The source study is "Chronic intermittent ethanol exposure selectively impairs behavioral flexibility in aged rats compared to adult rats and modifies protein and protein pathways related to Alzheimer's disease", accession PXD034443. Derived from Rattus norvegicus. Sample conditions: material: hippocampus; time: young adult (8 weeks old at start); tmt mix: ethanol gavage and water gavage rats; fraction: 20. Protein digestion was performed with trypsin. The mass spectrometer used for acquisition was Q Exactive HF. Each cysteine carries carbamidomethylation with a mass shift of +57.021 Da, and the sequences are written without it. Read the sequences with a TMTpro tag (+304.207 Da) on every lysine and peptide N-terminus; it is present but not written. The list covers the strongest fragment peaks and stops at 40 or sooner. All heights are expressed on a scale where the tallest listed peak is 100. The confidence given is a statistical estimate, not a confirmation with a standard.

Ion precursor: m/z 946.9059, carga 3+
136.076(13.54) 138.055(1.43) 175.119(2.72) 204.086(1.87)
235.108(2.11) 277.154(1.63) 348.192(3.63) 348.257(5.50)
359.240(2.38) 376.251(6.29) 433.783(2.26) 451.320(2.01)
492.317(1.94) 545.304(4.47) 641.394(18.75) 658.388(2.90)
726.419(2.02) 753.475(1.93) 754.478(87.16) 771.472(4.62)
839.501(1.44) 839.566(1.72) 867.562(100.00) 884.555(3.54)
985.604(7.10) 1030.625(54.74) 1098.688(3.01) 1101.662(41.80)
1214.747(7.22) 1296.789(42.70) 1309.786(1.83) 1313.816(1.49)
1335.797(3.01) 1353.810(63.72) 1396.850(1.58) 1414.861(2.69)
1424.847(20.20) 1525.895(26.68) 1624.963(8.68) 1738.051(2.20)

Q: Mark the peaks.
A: 136.08 -> immonium Y, 175.12 -> y1, 235.11 -> int YA, 277.15 -> int IY, 348.19 -> int IYA, 348.26 -> a1, 359.24 -> y3, 376.25 -> b1, 492.32 -> int PPALI, 545.30 -> y5, 641.39 -> b4, 658.39 -> y6, 754.48 -> b5, 771.47 -> y7, 839.57 -> a6, 867.56 -> b6, 884.56 -> y8, 985.60 -> y9, 1030.63 -> b7, 1098.69 -> y10, 1101.66 -> b8, 1214.75 -> b9, 1296.79 -> y12, 1313.82 -> b10, 1335.80 -> y13-H2O, 1353.81 -> y13, 1396.85 -> b11-H2O, 1414.86 -> b11, 1424.85 -> y14, 1525.90 -> y15, 1624.96 -> y16, 1738.05 -> y17

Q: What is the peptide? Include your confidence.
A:
1. APPALIYALVTAGPTLTILLGELAR (confidence 0.99)

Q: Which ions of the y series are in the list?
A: y1, y3, y5, y6, y7, y8, y9, y10, y12, y13, y14, y15, y16 and y17.